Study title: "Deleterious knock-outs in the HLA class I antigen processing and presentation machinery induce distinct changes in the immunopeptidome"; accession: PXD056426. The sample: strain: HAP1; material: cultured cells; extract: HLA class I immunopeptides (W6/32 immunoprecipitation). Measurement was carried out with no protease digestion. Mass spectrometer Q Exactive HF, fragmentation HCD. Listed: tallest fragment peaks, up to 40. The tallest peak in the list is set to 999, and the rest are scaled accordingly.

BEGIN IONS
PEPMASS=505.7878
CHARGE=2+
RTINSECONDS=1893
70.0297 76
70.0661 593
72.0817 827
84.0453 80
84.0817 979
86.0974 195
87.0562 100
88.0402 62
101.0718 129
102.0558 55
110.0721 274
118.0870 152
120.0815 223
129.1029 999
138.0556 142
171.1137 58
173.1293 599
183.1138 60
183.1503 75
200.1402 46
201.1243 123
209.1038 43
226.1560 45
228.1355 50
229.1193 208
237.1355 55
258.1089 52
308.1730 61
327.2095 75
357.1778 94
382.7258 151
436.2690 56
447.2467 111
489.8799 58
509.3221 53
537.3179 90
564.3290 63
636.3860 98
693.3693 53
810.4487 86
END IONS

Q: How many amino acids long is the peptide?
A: Peptide length = 9 residues.

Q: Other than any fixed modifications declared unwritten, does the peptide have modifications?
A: Modifications to report: none.

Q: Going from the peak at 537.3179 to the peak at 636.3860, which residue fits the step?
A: The gap amounts to 99.0681; the matching residue is valine (V) at residue mass 99.0684.

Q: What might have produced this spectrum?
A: SLKAHVQEV (confident)

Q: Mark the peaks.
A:
72.0817: V immonium
84.0453: E-H2O immonium
84.0817: K-NH3 immonium
86.0974: L/I immonium
101.0718: Q immonium
102.0558: E immonium
110.0721: H immonium
118.0870: y1
173.1293: a2
183.1138: b2-H2O
200.1402: int(KA)
201.1243: b2
209.1038: int(AH)
228.1355: int(VQ)
229.1193: y2-H2O
237.1355: int(HV)
258.1089: int(QE)
308.1730: int(AHV)
357.1778: y3-H2O
382.7258: b7++
436.2690: int(KAHV)
447.2467: b8++
509.3221: a5
537.3179: b5
636.3860: b6
810.4487: y7

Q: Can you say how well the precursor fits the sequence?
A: We calculate m/z 505.7851, so the error is +5.3 ppm.

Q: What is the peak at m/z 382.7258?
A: The ion b7++ gives the peak at m/z 382.7258; it corresponds to the first 7 residues (SLKAHVQ), charge 2+.